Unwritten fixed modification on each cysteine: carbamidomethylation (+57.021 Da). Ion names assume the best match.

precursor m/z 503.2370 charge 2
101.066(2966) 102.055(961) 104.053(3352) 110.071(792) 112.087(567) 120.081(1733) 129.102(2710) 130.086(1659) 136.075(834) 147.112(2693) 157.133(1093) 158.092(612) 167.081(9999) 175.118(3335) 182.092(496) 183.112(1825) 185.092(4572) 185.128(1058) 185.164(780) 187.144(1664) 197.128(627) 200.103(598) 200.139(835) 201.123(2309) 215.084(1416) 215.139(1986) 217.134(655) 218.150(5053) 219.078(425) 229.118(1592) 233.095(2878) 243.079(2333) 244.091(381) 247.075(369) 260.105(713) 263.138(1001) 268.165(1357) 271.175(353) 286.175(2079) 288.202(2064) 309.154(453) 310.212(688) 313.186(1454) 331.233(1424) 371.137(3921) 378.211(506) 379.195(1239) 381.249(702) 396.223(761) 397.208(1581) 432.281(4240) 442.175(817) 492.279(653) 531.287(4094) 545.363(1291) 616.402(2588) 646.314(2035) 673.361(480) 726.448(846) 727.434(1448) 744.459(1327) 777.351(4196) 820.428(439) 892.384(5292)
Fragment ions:
- y1, 175.12
- y2, 288.20
- y4, 531.29
- y5, 646.31
- y6, 777.35
- y7, 892.38
- b2, 229.12
- y1-NH3, 158.09
- y2-NH3, 271.18
- a2, 201.12
- imm(E), 102.06
- imm(M), 104.05
- imm(R-NH3), 112.09
Leading candidate: IDMDNELR (99%)
Chemical formula: C40H68N12O16S
Error: -0.2 ppm
Matched intensity: 27%
Bonds covered: 6 of 7
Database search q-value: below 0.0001
Protein match: SSD domain-containing protein (HMPREF9195_01202, A0AA87NQB9)
Measured neutral mass: 1004.459 Da
Residues the ladder does not order: N5-E6
Further peaks fit a co-eluting peptide: EMQAITIAK [z=2] - y1 147.11, y2 218.15, y3 331.23, y4 432.28, y5 545.36, y6 616.40, y7 744.46

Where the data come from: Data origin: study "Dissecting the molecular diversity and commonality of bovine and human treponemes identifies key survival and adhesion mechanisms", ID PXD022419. Experimental condition: material: cell pellet. Protease used: trypsin. MS used: Q Exactive.